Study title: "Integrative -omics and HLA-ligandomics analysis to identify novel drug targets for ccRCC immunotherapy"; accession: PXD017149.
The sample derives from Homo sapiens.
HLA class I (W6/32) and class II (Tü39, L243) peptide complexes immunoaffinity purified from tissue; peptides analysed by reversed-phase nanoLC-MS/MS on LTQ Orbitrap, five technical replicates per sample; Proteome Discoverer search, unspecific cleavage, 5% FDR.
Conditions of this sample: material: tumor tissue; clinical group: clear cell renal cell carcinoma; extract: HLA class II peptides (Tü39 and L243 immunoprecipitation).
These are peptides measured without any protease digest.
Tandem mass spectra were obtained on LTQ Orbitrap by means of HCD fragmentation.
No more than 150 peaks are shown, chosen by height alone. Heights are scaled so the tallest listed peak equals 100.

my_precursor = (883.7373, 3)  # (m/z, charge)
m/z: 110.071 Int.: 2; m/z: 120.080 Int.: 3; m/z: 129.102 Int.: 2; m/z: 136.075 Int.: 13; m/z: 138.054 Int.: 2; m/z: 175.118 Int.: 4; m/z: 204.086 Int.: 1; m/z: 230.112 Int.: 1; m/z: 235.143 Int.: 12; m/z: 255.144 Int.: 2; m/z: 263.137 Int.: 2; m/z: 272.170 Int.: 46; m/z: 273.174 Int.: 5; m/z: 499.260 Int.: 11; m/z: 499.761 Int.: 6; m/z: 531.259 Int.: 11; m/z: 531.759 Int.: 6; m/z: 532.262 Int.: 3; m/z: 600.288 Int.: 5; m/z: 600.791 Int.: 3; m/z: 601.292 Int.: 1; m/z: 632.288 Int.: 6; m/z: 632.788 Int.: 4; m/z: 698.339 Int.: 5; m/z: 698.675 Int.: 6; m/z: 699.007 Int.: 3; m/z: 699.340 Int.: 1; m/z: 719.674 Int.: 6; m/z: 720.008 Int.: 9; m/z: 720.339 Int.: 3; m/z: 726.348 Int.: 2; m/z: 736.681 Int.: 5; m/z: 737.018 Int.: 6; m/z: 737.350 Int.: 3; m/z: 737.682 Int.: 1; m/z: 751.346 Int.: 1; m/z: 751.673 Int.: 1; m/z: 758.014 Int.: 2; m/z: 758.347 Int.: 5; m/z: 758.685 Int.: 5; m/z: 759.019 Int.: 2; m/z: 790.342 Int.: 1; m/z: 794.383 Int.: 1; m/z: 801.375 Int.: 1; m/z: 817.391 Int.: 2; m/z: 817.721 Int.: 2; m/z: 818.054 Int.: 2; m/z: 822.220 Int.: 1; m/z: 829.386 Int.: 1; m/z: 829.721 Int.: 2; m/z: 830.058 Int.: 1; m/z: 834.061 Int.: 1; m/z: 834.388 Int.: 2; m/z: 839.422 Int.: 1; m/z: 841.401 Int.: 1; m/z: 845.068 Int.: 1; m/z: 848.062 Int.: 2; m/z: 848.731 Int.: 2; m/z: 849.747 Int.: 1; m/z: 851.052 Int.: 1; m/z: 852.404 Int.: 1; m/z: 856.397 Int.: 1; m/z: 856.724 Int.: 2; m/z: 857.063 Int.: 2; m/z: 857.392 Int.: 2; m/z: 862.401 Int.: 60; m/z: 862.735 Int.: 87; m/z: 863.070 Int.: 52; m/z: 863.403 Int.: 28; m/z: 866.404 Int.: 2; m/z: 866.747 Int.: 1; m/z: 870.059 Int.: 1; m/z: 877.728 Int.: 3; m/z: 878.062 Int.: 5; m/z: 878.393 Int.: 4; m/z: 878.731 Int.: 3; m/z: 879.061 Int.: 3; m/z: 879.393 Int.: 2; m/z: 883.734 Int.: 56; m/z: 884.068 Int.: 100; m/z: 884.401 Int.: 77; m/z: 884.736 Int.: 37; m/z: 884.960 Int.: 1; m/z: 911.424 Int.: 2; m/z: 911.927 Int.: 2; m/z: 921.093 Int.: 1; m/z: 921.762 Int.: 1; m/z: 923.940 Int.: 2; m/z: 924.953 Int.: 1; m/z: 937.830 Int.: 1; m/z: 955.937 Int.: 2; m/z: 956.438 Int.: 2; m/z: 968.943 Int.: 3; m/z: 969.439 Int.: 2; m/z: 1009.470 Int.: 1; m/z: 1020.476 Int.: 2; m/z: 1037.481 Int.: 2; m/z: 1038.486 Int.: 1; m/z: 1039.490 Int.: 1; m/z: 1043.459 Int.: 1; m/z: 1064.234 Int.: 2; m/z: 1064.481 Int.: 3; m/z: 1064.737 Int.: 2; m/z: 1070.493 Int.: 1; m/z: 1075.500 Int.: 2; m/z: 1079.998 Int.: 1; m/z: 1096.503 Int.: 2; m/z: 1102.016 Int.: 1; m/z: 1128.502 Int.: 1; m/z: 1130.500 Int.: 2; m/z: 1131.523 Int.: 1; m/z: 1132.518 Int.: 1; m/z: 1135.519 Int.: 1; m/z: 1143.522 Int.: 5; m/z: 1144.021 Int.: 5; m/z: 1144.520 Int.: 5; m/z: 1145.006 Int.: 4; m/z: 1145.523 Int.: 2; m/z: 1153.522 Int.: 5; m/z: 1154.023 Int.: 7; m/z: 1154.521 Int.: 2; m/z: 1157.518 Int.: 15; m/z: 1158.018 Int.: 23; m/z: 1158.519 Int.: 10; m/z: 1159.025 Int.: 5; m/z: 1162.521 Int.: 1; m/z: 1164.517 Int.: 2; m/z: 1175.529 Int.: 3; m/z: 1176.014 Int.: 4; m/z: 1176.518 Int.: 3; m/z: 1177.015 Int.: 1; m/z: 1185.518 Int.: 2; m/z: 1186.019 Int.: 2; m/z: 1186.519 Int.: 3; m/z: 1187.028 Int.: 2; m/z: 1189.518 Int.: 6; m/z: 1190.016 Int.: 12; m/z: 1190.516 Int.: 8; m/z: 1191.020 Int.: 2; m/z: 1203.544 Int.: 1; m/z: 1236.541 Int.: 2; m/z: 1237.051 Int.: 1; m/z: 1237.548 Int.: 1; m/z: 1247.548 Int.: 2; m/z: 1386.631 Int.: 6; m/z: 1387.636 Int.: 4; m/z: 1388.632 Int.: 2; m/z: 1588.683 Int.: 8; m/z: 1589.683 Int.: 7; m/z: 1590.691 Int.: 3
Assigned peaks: 175.118: y1; 272.170: y2; 531.259: y9²⁺; 632.288: y11²⁺; 758.014: y19³⁺; 829.386: y21³⁺; 263.137: b2; 1386.631: b11; 1588.683: b13; 1189.518: b20²⁺; 255.144: y2-NH3; 499.260: y9-CH4SO²⁺; 600.288: y11-CH4SO²⁺; 955.937: y16-NH3²⁺; 1070.493: y18-NH3²⁺; 1185.518: y20-NH3²⁺; 235.143: a2; 862.401: parent-CH4SO³⁺; 877.728: parent-H2O³⁺; 883.734: parent³⁺; 230.112: internal-AAS; 120.080: F immonium; 136.075: Y immonium; 273.174: y2 iso1; 499.761: y9-CH4SO²⁺ iso1; 531.759: y9²⁺ iso1; 532.262: y9²⁺ iso2; 600.791: y11-CH4SO²⁺ iso1; 601.292: y11-CH4SO²⁺ iso2; 632.788: y11²⁺ iso1; 758.347: y19³⁺ iso1; 758.685: y19³⁺ iso2; 759.019: y19³⁺ iso3; 829.721: y21³⁺ iso1; 830.058: y21³⁺ iso2; 862.735: parent-CH4SO³⁺ iso1; 863.070: parent-CH4SO³⁺ iso2; 863.403: parent-CH4SO³⁺ iso3; 878.062: parent-H2O³⁺ iso1; 878.393: parent-H2O³⁺ iso2; 878.731: parent-H2O³⁺ iso3; 884.068: parent³⁺ iso1; 884.401: parent³⁺ iso2; 884.736: parent³⁺ iso3; 956.438: y16-NH3²⁺ iso1; 1186.019: y20-NH3²⁺ iso1; 1186.519: y20-NH3²⁺ iso2; 1187.028: y20-NH3²⁺ iso3; 1190.016: b20²⁺ iso1; 1190.516: b20²⁺ iso2; 1191.020: b20²⁺ iso3; 1387.636: b11 iso1; 1388.632: b11 iso2; 1589.683: b13 iso1; 1590.691: b13 iso2
Sequence: YVDDTQFVRFDSDAASQRM[Oxidation]EPR
Est. probability: 90%
Modified residues: oxidation on M19
Error: -0.9 ppm
Intensity explained: 74%
Cleavages seen: 7 of 21
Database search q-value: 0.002
Protein: HLA class I histocompatibility antigen, A alpha chain (HLA-A, P04439)
Residues: 51-72
Taxon: Homo sapiens